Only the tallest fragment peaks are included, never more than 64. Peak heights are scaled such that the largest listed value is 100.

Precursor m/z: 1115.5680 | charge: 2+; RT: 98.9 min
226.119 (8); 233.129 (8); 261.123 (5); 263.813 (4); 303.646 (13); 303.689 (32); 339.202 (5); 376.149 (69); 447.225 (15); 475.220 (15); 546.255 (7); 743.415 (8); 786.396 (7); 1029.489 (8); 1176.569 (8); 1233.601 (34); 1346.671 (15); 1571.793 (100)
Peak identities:
226.119,internal-PQ
233.129,internal-PY-CO
261.123,internal-PY
339.202,internal-PQI
376.149,internal-PYD
743.415,y6
786.396,y14²⁺
1029.489,y9
1176.569,y10
1233.601,y11
1346.671,y12
1571.793,y14
Best hit: AIPYDVPQIGFGNDNINNLR, highly likely, 90%
Molecular formula: C99H152N28O31
Calculated mass: 2229.1178 Da
Precursor error: +1.6 ppm
Intensity explained: 76%
Cleavages seen: 6 of 19
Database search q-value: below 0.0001
Species: Streptococcus mutans
Order not fixed by the main ion series: A1-V6, P7-Q8, G12-D14, N15-R20

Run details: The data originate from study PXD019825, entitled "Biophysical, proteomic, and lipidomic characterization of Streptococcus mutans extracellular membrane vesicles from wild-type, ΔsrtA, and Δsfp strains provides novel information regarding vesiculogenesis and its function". The analysed material came from Streptococcus mutans serotype C. Sample conditions: material: cytoplasmic membrane; medium: Terleckyj defined medium; genotype: wild type. The digestion used trypsin. Acquisition was done on Q Exactive HF.